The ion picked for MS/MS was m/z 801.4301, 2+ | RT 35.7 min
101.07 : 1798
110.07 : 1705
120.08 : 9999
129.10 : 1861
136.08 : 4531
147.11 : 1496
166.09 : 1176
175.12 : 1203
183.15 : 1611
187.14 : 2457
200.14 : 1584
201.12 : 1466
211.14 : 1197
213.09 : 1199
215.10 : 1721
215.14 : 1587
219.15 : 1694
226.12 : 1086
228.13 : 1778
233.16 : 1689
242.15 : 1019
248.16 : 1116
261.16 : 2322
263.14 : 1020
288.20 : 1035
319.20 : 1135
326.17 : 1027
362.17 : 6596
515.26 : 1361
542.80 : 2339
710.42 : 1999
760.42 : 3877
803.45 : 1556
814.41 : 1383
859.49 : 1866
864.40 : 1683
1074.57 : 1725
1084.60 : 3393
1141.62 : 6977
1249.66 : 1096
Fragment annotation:
147.11: y1 +K
248.16: y2 +T
319.20: y3 +A
760.42: y7
859.49: y8 +V
1084.60: y10 +PQ
542.80: y10^2
1141.62: y11 +G
215.10: b2 +VD
362.17: b3 +F
129.10: y1-H2O
200.14: QV-CO internal
226.12: PQ internal
228.13: QV internal
101.07: imm. Q
120.08: imm. F
Proposed sequence: VDFVGPQVGQE(me)LATK
Certainty: 85%
Could also be: anything else [15%]
Modified residues: methylation on E11
Elemental formula: C72H116N18O23
Intensity explained: 56%
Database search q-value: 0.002
Taxon: Legionella pneumophila
Residues whose order the peaks leave open: V1-D2, P6-Q7, G9-L12

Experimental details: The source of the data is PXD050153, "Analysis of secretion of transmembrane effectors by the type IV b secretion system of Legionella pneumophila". Biological source: Legionella pneumophila. Proteolysis was carried out with trypsin. MS2 spectra: HCD, acquired on Q Exactive.